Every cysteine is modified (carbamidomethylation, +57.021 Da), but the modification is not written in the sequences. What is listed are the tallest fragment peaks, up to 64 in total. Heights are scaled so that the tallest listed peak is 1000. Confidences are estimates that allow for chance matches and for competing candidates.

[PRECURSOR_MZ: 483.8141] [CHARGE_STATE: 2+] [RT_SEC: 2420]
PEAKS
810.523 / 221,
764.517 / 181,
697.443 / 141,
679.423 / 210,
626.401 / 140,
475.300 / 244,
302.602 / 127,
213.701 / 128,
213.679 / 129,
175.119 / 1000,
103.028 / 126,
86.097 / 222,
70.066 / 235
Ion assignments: P immonium at 70.066 | L/I immonium at 86.097 | y_1 at 175.119 | precursor-NH3++ at 475.300 | y_6 at 626.401 | b_7 at 679.423 | y_7 at 697.443 | y_8 at 810.523
Sequence: RLAPVAALR
Match confidence: 99%
Competing matches: none close
Chemical formula: C43H79N15O10
Precursor mass error: +0.2 ppm
Share of listed intensity explained: 78%
Cleavages seen: 5 of 8
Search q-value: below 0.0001
Order not fixed by the main ion series: P4-A7

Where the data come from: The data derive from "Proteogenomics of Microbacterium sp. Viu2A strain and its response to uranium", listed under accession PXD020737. This sample is of Microbacterium sp. origin. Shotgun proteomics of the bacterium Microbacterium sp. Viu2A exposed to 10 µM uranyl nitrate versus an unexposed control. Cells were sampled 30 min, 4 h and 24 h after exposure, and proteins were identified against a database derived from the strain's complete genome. Experimental condition: strain: Viu2A. Digestion enzyme: trypsin. The data come from Q Exactive HF.